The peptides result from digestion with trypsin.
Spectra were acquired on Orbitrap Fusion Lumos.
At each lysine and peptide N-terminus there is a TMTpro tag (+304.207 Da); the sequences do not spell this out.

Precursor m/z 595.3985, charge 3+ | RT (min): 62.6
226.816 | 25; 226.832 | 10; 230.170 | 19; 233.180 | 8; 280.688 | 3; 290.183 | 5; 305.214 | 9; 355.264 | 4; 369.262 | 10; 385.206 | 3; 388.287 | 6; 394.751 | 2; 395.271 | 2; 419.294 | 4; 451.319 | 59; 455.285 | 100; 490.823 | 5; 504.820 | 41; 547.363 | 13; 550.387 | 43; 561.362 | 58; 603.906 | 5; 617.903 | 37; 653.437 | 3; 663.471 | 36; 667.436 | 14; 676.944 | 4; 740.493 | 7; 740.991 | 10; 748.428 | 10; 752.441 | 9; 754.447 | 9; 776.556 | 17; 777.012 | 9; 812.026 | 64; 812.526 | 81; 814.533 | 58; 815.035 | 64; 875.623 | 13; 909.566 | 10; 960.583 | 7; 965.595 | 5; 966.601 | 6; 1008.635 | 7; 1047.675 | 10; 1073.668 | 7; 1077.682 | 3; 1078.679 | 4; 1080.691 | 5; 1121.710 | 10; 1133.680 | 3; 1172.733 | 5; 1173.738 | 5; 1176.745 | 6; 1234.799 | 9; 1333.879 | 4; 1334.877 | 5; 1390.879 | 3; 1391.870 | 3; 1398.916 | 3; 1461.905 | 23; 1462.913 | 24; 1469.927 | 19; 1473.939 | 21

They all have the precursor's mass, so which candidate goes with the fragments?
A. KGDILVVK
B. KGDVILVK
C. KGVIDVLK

Choice B, KGDVILVK. Matched b and y ions: 11 for A, 17 for B and 8 for C.

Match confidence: very high, 99%
Assignments:
- 451.319: y1 +K
- 550.387: y2 +V
- 663.471: y3 +L
- 776.556: y4 +I
- 875.623: y5 +V
- 1047.675: y7 +GD
- 369.262: b1++ +K
- 909.566: b3 +GD
- 455.285: b3++
- 1008.635: b4 +V
- 504.820: b4++
- 1121.710: b5 +I
- 561.362: b5++
- 1234.799: b6 +L
- 617.903: b6++
- 1333.879: b7 +V
- 667.436: b7++
- 385.206: int. GDVI
- 305.214: whole tag
- 1334.877: b7 13C